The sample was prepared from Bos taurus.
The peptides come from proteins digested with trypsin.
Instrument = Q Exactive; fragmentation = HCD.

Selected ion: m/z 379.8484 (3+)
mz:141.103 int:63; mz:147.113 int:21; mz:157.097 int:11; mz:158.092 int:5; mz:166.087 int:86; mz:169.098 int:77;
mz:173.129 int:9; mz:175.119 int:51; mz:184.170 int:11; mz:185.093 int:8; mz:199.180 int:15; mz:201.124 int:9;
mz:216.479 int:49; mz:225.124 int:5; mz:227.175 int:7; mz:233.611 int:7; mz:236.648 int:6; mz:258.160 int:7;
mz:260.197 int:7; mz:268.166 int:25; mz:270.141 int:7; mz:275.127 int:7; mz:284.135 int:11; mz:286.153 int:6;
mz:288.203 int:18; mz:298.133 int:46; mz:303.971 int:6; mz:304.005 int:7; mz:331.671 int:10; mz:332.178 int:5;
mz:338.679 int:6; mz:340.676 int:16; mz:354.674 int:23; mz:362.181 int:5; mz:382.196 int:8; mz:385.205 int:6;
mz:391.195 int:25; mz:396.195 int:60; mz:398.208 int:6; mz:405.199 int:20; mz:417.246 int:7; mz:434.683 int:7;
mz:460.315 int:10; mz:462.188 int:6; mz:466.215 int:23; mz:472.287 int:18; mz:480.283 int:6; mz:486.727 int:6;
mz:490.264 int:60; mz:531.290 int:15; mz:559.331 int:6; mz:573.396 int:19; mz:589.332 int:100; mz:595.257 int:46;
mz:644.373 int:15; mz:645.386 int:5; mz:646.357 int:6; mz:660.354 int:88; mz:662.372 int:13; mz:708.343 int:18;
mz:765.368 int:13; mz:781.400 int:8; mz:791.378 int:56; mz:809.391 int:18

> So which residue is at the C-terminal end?
That is phenylalanine (F).

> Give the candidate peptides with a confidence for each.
{"GRHDELTYF": "99%"}

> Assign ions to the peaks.
166.087: y1, 466.215: b4, 233.611: b4²⁺, 595.257: b5, 298.133: b5²⁺, 708.343: b6, 354.674: b6²⁺, 809.391: b7, 405.199: b7²⁺, 486.727: b8²⁺, 791.378: b7-H2O, 396.195: b7-H2O²⁺, 781.400: a7

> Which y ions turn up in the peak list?
y1.

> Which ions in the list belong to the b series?
b4, b5, b6, b7 and b8.

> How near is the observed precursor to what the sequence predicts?
Taking 379.8490 as the calculated m/z, the error equals -1.5 ppm.